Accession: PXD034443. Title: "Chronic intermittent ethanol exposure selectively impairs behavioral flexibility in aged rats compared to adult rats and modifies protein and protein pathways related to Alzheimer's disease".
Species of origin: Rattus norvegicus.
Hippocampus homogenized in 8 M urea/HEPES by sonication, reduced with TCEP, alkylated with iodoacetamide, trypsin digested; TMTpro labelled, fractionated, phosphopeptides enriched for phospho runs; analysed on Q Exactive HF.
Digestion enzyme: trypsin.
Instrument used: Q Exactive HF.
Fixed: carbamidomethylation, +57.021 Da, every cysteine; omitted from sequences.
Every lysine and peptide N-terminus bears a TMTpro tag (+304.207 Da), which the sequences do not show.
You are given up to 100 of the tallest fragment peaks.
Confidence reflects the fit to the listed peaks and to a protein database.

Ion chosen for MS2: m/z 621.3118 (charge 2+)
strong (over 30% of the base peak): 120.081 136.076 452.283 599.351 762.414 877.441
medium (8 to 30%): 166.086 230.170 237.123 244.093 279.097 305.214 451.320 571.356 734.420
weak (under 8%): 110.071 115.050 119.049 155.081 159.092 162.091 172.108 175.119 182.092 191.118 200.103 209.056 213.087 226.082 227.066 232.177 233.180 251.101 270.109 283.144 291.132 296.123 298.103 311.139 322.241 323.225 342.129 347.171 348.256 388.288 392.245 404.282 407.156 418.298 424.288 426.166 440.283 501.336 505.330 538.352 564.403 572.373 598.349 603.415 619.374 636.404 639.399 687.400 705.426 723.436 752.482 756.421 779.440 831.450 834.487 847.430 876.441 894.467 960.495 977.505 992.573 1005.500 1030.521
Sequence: FFYDQAF
Estimated probability: 0.95
Precursor mass error: +0.1 ppm
Share of listed intensity explained: 77%
Peaks accounted for:
- 166.09: y1
- 237.12: y2
- 452.28: b1
- 599.35: b2
- 762.41: b3
- 877.44: b4
- 1005.50: b5
- 347.17: y3-H2O
- 424.29: a1
- 571.36: a2
- 734.42: a3
- 977.51: a5
- 172.11: int(QA-CO)
- 200.10: int(QA)
- 244.09: int(DQ)
- 251.10: int(YD-CO)
- 279.10: int(YD)
- 283.14: int(FY-CO)
- 311.14: int(FY)
- 407.16: int(YDQ)
- 426.17: int(FYD)
- 120.08: imm(F)
- 136.08: imm(Y)
- 305.21: intact tag